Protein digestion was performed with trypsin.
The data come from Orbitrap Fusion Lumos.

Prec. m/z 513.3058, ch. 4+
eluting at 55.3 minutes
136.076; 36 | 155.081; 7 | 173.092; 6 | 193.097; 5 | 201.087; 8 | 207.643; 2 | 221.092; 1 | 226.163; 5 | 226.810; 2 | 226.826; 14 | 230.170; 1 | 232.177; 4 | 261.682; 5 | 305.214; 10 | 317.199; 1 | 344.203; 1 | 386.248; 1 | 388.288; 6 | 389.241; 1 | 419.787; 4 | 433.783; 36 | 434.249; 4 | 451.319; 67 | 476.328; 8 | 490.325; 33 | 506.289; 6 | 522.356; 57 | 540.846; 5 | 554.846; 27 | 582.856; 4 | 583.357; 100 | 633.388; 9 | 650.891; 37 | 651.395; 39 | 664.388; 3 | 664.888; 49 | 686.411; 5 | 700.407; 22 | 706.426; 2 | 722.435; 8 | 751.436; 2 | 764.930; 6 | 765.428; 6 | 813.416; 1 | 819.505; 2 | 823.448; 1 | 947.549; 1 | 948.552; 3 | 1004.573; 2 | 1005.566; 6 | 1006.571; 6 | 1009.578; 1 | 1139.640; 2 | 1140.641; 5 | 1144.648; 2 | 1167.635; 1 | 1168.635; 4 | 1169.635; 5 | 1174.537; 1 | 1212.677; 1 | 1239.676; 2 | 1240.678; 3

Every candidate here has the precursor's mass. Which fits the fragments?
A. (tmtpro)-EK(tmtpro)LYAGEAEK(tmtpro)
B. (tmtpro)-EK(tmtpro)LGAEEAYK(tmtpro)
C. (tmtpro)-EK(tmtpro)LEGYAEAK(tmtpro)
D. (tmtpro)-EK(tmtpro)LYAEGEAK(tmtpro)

Answer: C ((tmtpro)-EK(tmtpro)LEGYAEAK(tmtpro)).

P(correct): 0.99
Assignments: 136.076 -> imm. Y | 173.092 -> internal-AE-CO | 193.097 -> internal-GY-CO | 201.087 -> internal-AE | 221.092 -> internal-GY | 226.163 -> y1²⁺ | 261.682 -> y2²⁺ | 305.214 -> tag ion | 317.199 -> y3-H2O²⁺ | 433.783 -> b2²⁺ | 451.319 -> y1 | 490.325 -> b3²⁺ | 522.356 -> y2 | 554.846 -> b4²⁺ | 583.357 -> b5²⁺ | 633.388 -> y3-H2O | 651.395 -> y3 | 664.888 -> b6²⁺ | 700.407 -> b7²⁺ | 722.435 -> y4 | 764.930 -> b8²⁺ | 765.428 -> b8²⁺ 13C